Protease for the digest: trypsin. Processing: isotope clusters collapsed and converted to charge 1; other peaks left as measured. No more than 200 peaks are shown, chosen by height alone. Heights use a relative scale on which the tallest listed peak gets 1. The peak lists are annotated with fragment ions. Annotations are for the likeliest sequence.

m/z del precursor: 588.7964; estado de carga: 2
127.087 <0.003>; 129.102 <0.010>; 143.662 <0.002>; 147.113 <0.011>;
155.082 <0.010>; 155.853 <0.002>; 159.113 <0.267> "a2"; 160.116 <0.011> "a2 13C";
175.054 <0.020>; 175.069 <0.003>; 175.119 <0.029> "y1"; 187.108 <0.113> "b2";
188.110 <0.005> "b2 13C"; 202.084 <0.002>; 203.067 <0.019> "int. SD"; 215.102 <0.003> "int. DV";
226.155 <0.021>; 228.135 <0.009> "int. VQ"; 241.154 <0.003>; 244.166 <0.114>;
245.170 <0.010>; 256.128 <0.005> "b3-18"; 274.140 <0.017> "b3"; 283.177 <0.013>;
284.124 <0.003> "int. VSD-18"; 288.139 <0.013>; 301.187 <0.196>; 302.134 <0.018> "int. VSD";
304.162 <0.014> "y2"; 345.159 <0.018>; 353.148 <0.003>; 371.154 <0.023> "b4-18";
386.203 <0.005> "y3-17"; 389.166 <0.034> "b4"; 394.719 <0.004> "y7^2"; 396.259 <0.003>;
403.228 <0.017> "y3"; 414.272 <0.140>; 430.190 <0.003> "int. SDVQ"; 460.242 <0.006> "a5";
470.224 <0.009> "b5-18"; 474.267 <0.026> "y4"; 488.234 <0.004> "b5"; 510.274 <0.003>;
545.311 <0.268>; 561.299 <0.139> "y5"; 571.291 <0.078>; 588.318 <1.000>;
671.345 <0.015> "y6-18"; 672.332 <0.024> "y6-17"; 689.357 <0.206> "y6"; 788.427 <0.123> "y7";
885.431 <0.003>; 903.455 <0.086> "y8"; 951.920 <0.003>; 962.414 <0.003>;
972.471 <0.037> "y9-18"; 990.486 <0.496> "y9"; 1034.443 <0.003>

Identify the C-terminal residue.
It is arginine (R).

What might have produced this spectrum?
1. SVSDVQSAVER [99%]

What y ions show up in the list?
y1, y2, y3, y4, y5, y6, y7, y8 and y9.

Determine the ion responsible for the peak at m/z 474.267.
m/z: 474.267 | Ion: y4 | Description: the last 4 residues (AVER), charge 1+

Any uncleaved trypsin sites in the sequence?
No missed cleavages.

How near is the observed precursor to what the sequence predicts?
By calculation the m/z is 588.7964, which means an error of 0.0 ppm.